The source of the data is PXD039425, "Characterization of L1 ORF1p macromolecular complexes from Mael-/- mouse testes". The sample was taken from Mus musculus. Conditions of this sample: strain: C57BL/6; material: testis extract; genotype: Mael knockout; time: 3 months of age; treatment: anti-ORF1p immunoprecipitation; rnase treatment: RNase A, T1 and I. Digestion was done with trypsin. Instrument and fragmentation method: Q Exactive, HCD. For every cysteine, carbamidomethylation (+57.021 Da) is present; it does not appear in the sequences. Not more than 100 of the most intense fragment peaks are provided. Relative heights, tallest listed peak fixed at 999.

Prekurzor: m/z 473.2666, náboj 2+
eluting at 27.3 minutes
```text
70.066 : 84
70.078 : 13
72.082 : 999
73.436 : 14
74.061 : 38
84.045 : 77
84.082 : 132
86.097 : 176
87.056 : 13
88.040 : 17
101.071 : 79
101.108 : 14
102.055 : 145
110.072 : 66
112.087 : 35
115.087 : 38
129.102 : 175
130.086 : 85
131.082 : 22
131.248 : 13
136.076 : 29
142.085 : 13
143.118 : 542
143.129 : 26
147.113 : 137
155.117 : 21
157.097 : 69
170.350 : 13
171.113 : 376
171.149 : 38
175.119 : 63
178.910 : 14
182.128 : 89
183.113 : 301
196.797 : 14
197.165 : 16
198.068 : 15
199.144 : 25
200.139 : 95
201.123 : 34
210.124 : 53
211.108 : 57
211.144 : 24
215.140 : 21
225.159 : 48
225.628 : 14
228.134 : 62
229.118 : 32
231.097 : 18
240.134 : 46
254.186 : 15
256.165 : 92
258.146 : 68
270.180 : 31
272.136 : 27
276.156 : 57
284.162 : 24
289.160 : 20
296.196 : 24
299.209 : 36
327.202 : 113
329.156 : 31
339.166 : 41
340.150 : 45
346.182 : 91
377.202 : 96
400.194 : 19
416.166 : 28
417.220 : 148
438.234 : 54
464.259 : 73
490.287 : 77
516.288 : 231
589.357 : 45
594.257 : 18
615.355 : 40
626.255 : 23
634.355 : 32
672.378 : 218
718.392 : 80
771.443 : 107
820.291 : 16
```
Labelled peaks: imm. V = 72.082 | imm. T = 74.061 | imm. E-H2O = 84.045 | imm. K-NH3 = 84.082 | imm. L/I = 86.097 | a1 = 101.071 | imm. K = 101.108 | imm. E = 102.055 | y1-H2O = 129.102 | y1-NH3 = 130.086 | y1 = 147.113 | a2 = 200.139 | b2-H2O = 210.124 | b2-NH3 = 211.108 | b2 = 228.134 | y2-H2O = 258.146 | y2 = 276.156 | b3-H2O = 339.166 | b3-NH3 = 340.150 | y3 = 377.202 | b4-H2O = 438.234 | precursor-H2O 2+ = 464.259 | y4 = 490.287 | y5 = 589.357 | y6 = 718.392
Proposed peptide: QVEVLTEK (99%)
Monoisotopic mass: 944.5179 Da
Intensity explained: 45%
Bonds covered: 6 of 7
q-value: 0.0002
Neutral mass: 944.519 Da
Order not shown by the fragments: Q1-V2